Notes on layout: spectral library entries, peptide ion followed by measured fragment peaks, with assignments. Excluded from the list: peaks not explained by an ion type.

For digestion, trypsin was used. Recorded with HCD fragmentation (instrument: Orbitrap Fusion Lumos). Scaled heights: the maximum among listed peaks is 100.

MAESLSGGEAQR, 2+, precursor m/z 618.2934
104.053,6 [imm. M]
175.091,24 [a(2)]
175.120,14 [y(1)]
201.089,10 [internal AE]
203.086,35 [b(2)]
288.121,6 [internal AES]
332.131,13 [b(3)]
374.217,15 [y(3)]
704.339,100 [y(7)]
817.431,29 [y(8)]
904.453,57 [y(9)]
1033.507,27 [y(10)]
1104.537,18 [y(11)]
ID confidence: 0.99